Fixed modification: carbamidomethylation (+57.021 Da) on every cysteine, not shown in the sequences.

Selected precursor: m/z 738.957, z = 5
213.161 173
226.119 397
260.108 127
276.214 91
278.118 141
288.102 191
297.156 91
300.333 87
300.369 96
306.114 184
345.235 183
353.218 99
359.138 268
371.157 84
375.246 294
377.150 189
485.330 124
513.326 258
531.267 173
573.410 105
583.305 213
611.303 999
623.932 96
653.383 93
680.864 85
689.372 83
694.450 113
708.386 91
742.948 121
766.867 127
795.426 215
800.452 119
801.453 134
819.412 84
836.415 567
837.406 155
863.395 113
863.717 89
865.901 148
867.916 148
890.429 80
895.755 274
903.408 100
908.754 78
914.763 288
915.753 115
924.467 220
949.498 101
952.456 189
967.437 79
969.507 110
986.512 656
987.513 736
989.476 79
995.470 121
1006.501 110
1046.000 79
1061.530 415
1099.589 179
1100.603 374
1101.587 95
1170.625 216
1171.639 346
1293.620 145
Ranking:
1) R(+6.02)LS(+79.97)PAPQLGPSSDAHTSYYSESLVHESWFPPR(+6.02) 90%
Theoretical neutral mass: 3689.7343 Da
Matched intensity: 46%
Backbone bonds with an ion: 14 of 31
Taxon: Homo sapiens
Neutral mass: 3689.749 Da
Order taken from the database: R1-L2, S3-A5, P6-Q7, S11-H15, S17-E21, S22-V24, W28-F29, P30-R32
Peaks accounted for:
b5+: 611.303
b7+: 836.415
y8+: 1061.530
int(PQ): 226.119
y3+: 375.246
y24+++: 914.763
y23+++: 895.755
b5-H3PO4+: 513.326
y7+: 924.467
y6+: 795.426
a5+: 583.305
y25+++: 952.456
b3-H3PO4+: 345.235
int(LV): 213.161
y8++: 531.267
y16++: 995.470
y22+++: 863.395
b8+: 949.498
b2+: 276.214
int(APQ): 297.156
y5+: 708.386
y11++: 680.864
y17++: 1046.000
b18-H2O++: 967.437

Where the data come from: Sample source (organism): Homo sapiens. Sample details: strain: Jurkat (CD22BBz CAR clone) co-incubated with NALM6; material: cells; time: 15 min co-incubation; extract: phosphopeptides (TiO2 and Fe-NTA enrichment); fraction: high pH fraction 11. Enzymatic digestion was performed using trypsin. Instrument: Q Exactive HF-X; fragmentation: HCD.